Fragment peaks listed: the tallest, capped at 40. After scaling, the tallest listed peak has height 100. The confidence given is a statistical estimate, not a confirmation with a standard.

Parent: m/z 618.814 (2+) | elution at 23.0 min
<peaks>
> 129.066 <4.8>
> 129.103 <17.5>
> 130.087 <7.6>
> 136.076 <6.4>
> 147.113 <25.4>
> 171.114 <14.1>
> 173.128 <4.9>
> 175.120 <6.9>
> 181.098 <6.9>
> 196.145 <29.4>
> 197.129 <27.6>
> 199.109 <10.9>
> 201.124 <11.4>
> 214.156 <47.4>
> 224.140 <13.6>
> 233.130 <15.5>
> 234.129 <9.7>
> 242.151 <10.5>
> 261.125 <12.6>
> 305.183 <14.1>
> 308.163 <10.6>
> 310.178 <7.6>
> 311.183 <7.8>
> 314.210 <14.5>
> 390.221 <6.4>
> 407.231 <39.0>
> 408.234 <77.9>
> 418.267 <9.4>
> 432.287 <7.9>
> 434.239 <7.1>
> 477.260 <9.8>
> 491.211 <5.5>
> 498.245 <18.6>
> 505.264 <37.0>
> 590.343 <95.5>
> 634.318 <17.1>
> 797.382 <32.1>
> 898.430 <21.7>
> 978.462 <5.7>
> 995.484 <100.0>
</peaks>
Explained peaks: {"175.12": "y1 +R", "434.24": "y4 +AST", "634.32": "y6 +EA", "797.38": "y7 +Y", "898.43": "y8 +T", "995.48": "y9 +P", "498.25": "y9++", "242.15": "b2 +QL", "978.46": "y9-NH3", "224.14": "b2-H2O", "214.16": "a2", "136.08": "immonium Y"}
Match: QLPTYEAASTR, probability 0.90
Modified residues: none
Molecular formula: C53H85N15O19
Matched intensity: 35%
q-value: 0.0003
Protein match: Carnitine O-acetyltransferase, mitochondrial (CAT2, P32796)
Location: 490-500
Order not shown by the fragments: Q1-L2, E6-A7, A8-T10

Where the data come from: In terms of species, the sample is from Saccharomyces cerevisiae. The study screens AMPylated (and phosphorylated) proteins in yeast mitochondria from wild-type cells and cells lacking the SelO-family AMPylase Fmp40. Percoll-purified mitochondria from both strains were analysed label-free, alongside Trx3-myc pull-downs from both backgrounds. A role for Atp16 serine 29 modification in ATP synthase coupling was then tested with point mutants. The sample: material: mitochondria; genotype: fmp40 deletion; method: Orbitrap Exploris 480, DDA positive mode. Proteolysis: trypsin. MS2 fragmentation method: HCD.